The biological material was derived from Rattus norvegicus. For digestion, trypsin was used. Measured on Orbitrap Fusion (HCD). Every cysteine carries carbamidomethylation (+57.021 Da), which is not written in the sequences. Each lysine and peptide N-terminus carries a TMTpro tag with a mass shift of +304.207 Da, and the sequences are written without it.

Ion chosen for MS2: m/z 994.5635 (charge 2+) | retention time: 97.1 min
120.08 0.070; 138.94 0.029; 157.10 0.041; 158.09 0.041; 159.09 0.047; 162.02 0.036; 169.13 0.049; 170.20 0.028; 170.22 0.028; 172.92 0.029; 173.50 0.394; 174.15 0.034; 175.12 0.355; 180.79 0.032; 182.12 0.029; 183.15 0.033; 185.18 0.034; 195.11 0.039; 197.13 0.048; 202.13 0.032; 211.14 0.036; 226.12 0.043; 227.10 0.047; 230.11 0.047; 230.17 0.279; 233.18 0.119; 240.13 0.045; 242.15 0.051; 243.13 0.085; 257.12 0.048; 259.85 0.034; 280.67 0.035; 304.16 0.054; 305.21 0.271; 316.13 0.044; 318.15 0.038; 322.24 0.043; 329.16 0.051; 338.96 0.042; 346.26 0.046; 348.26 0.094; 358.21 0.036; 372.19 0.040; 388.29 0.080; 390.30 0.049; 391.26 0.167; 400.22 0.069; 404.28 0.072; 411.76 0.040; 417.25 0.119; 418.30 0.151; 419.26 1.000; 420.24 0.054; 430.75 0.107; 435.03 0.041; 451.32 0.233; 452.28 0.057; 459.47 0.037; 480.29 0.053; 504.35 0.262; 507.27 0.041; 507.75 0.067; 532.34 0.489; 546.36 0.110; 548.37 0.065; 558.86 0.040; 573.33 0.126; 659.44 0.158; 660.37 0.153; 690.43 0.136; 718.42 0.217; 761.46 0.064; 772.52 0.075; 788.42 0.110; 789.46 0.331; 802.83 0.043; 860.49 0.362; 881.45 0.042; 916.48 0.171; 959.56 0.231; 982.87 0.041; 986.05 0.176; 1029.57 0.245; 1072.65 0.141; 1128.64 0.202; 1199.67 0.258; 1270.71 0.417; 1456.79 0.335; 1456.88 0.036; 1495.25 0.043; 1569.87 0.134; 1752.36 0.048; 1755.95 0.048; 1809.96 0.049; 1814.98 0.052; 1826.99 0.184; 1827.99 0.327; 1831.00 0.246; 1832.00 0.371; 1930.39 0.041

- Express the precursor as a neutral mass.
  1987.112 Da; that is (m/z − 1.00728) times 2.

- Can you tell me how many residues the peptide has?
  It has 15 residues.

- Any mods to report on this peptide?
  The answer is no.

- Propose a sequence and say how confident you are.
  NLWAAVLQQSGVLER, probability 99%

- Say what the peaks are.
  internal GV 157.10, y1-NH3 158.09, imm W 159.09, y1 175.12, internal LQ 242.15, internal LE 243.13, internal QQ 257.12, y2 304.16, cleaved tag 305.21, internal WAA 329.16, internal QSGV 372.19, a1 391.26, y3-NH3 400.22, y3 417.25, b1 419.26, a2 504.35, b2 532.34, y5 573.33, y6 660.37, a3 690.43, b3 718.42, a4 761.46, y7 788.42, b4 789.46, b5 860.49, y8 916.48, b6 959.56, parent-NH3^2 986.05, y9 1029.57, b7 1072.65, y10 1128.64, y11 1199.67, y12 1270.71, y13 1456.79, y14 1569.87

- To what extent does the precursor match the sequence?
  Calculation gives m/z 994.5661, hence an error of -2.6 ppm.

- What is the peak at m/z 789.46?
  mz=789.46; ion=b4; description=the first 4 residues (NLWA), charge 1+

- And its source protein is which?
  Peroxisomal acyl-coenzyme A oxidase 3 (Acox3, Q63448), residues 665 to 679.